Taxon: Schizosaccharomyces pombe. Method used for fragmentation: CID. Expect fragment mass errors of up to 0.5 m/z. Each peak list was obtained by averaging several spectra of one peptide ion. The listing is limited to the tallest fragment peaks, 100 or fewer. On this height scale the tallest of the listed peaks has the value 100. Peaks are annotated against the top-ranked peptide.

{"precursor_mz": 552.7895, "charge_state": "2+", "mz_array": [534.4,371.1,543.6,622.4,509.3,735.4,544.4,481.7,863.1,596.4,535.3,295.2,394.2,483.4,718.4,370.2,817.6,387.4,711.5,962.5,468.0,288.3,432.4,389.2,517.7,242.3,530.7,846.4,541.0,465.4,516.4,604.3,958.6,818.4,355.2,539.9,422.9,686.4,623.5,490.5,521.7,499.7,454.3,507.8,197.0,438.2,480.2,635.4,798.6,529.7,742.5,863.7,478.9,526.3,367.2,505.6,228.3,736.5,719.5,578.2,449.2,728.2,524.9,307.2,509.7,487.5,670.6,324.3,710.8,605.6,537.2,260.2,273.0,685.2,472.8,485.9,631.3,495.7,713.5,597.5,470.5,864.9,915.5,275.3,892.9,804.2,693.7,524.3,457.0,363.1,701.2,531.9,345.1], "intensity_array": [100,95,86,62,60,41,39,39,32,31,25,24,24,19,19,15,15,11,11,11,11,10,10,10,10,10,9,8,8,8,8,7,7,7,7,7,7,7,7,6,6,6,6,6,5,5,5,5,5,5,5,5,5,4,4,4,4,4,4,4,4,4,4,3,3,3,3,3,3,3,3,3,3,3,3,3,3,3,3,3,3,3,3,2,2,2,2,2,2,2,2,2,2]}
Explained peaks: 307.2 -> y2; 394.2 -> y3; 509.3 -> y4; 622.4 -> y5; 735.4 -> y6; 432.4 -> y7++; 962.5 -> y8; 481.7 -> y8++; 242.3 -> b3; 370.2 -> b4; 483.4 -> b5; 596.4 -> b6; 711.5 -> b7; 798.6 -> b8; 958.6 -> b9; 604.3 -> y5-H2O; 718.4 -> y6-NH3; 846.4 -> y7-NH3; 465.4 -> b5-H2O; 543.6 -> p-H2O++; 597.5 -> b6 13C; 623.5 -> y5 13C; 719.5 -> y6-NH3 13C; 736.5 -> y6 13C
Assignment: AAVQLLDSC[Carbamidomethyl]K, very high
Molecular formula: C46H81N13O16S
Protein match: RNA polymerase II assembly factor rtp1 (rtp1, O42977)
Residues: 696-705
Organism: Schizosaccharomyces pombe
Order taken from the database: none